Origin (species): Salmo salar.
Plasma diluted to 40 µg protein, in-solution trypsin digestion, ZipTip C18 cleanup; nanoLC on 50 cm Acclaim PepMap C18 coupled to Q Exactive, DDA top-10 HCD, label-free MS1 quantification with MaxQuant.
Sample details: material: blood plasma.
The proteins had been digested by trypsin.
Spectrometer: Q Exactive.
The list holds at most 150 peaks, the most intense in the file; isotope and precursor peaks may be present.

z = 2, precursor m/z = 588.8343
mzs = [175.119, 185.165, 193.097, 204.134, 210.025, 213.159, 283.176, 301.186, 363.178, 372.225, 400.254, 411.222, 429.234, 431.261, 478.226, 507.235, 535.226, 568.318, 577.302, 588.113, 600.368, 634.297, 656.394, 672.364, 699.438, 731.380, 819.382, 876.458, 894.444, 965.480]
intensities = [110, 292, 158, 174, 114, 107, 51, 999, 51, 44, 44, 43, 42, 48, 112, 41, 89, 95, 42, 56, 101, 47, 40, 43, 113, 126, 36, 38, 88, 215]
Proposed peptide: GYKEVVTVPGK (99%)
Calculated monoisotopic mass: 1175.6550 Da; Mass error: -0.8 ppm; Explained intensity: 52%; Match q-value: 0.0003; Protein: Complement C4-B (LOC106581002, A0A1S3NRS7); Location: 878-888; Organism: Salmo salar
What each peak is:
204.134 y2
301.186 y3
400.254 y4
600.368 y6
699.438 y7
478.226 b4
577.302 b5
283.176 y3-H2O
193.097 a2
429.234 EVVT internal
Apparently also in the isolation window: IVAYYHVGQK, charge 2, m/z 589.32; its peaks: b2 213.159, y4 431.261, y5 568.318, y6 731.380, y7 894.444, y8 965.480